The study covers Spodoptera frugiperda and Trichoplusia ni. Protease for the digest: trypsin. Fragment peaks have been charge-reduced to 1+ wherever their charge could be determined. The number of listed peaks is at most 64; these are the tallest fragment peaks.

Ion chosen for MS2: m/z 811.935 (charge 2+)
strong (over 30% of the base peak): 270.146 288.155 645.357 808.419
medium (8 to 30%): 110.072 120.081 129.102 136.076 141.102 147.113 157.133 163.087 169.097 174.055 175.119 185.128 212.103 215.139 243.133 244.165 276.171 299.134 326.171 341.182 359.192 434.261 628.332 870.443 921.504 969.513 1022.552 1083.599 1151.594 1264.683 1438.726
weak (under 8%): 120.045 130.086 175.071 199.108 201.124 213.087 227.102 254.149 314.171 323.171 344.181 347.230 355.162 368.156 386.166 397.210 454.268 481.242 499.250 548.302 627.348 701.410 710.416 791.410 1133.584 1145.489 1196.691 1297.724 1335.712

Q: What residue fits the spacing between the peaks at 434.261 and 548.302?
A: Taking the difference yields 114.041, in agreement with asparagine (N), residue mass 114.043.

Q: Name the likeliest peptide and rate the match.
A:
- SSIALETLYPNSSLK (confidence 0.99)

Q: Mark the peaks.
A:
m/z 129.102: y1-H2O
m/z 130.086: y1-NH3
m/z 136.076: Imm-Y
m/z 147.113: y1
m/z 157.133: internal IA-CO
m/z 175.071: b2
m/z 185.128: internal IA
m/z 201.124: internal SI
m/z 212.103: internal PN
m/z 215.139: internal TL
m/z 243.133: internal LE
m/z 270.146: b3-H2O
m/z 288.155: b3
m/z 299.134: internal PNS
m/z 314.171: internal ALE
m/z 326.171: internal LET-H2O
m/z 341.182: b4-H2O
m/z 344.181: internal LET
m/z 347.230: y3
m/z 359.192: b4
m/z 386.166: internal PNSS
m/z 434.261: y4
m/z 454.268: b5-H2O
m/z 499.250: internal PNSSL
m/z 548.302: y5
m/z 627.348: y6-H2O
m/z 628.332: y6-NH3
m/z 645.357: y6
m/z 808.419: y7
m/z 921.504: y8
m/z 1022.552: y9
m/z 1133.584: y10-H2O
m/z 1151.594: y10
m/z 1264.683: y11
m/z 1335.712: y12

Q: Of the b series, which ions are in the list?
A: b2, b3 and b4.